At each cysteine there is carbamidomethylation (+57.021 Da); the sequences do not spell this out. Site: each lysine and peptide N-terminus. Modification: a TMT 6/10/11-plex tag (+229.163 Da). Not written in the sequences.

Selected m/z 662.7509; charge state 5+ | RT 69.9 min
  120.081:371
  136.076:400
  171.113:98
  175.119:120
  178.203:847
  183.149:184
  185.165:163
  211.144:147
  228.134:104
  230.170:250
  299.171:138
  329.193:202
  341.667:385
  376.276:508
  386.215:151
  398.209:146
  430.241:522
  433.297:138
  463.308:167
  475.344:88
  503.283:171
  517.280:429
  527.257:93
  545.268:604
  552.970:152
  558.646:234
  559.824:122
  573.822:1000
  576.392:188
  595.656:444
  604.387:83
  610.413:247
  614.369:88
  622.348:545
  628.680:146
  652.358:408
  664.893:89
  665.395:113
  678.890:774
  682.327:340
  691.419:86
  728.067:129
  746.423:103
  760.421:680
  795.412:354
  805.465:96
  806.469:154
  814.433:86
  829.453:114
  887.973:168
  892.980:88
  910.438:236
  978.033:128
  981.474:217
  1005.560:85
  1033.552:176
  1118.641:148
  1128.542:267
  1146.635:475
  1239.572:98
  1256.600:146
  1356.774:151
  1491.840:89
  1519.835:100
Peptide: EREEFLIPIYHQVAVQFADLHDTPGR
Reliability: high, 99%
Close rivals: n/a
PTMs: only the fixed ones; Elemental formula: C148[13C]4H230N39[15N]O43; Theoretical neutral mass: 3308.7145 Da; Intensity explained: 74%; Bond coverage: 19 of 25; Measured neutral mass: 3308.718 Da
Fragment ions:
120.081	F immonium
136.076	Y immonium
171.113	VA internal
175.119	y1
183.149	IP-CO internal
211.144	IP internal
228.134	QV internal
230.170	tag ion
299.171	QVA internal
329.193	y3
341.667	y6 2+
398.209	y7 2+
430.241	y4
503.283	EFLI internal
517.280	b6 2+
527.257	y5-H2O
545.268	y5
552.970	b11 3+
573.822	b7 2+
595.656	b12 3+
622.348	b8 2+
628.680	b13 3+
652.358	b14 3+
678.890	b9 2+
682.327	y6
728.067	b16 3+
760.421	b10 2+
795.412	y7
892.980	b12 2+
910.438	y8
978.033	b14 2+
981.474	y9
1005.560	a6
1033.552	b6
1118.641	a7
1128.542	y10
1146.635	b7
1239.572	y11-NH3
1256.600	y11
1356.774	b9
1491.840	a10
1519.835	b10

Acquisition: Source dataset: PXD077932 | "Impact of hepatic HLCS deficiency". Material from Mus musculus was analysed. Protein digestion was performed with trypsin. Mass spectrometer Orbitrap Fusion Lumos, fragmentation HCD.